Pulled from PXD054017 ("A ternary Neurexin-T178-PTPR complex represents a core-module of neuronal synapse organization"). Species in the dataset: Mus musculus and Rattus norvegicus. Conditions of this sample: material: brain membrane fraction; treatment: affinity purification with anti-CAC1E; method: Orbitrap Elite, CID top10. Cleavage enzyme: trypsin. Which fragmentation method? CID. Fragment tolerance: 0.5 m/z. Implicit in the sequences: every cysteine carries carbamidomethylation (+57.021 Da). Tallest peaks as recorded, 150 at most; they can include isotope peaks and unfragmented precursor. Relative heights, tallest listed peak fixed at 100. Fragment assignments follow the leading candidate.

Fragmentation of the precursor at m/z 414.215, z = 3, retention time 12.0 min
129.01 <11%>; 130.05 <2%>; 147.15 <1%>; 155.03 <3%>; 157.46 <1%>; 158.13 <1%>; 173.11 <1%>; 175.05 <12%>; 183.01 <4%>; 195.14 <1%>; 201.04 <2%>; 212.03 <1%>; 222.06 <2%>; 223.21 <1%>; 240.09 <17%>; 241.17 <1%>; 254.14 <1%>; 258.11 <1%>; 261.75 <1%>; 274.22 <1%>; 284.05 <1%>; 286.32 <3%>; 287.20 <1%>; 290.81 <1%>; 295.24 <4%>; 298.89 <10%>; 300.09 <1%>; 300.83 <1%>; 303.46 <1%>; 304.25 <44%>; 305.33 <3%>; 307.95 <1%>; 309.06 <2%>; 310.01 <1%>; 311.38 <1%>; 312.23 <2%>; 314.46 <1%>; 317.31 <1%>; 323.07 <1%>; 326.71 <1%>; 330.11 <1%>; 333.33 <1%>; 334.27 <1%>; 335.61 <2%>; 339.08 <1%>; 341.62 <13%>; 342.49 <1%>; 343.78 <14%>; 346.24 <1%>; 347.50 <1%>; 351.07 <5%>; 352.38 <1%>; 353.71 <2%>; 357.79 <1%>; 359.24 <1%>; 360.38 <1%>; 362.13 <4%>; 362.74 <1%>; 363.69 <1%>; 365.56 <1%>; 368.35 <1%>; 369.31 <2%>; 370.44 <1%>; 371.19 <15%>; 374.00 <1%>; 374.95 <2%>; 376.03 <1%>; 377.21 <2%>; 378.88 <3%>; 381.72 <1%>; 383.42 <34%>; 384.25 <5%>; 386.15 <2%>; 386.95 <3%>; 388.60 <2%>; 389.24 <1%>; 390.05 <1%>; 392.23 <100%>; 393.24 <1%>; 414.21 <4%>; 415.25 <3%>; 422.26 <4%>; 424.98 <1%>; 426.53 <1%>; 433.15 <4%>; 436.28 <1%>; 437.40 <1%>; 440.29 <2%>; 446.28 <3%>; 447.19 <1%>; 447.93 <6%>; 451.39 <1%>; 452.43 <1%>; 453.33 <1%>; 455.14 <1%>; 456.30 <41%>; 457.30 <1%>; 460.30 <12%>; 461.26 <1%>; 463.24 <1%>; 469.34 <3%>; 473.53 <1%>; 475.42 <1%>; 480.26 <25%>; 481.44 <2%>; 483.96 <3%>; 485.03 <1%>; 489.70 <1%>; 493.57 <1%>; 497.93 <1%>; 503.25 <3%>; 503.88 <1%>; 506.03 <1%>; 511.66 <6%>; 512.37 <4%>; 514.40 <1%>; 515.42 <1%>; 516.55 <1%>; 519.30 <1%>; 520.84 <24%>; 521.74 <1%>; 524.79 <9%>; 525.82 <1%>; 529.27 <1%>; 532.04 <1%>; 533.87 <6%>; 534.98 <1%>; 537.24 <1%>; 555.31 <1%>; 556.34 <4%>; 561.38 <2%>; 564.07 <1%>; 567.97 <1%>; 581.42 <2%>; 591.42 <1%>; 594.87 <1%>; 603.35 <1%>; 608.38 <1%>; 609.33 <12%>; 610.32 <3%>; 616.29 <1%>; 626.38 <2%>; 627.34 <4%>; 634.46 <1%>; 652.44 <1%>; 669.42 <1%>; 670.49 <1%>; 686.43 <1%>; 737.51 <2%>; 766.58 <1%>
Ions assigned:
* 175.05 = y1
* 304.25 = y2
* 433.15 = y3
* 343.78 = y5++
* 392.23 = y6++
* 456.30 = y7++
* 520.84 = y8++
* 556.34 = y9++
* 371.19 = y9+++
* 469.34 = b8++
* 533.87 = b9++
* 383.42 = y6-H2O++
* 183.01 = b2-H2O
* 460.30 = b8-H2O++
* 524.79 = b9-H2O++
Suggested sequence: EAEKPPREER
Match probability: 0.99
Competing matches: none close
Elemental formula: C51H85N17O19
Calculated monoisotopic mass: 1239.6208 Da
Share of listed intensity explained: 53%
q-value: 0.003
Protein's organism: Mus musculus
Stretches of unproven order: P6-R7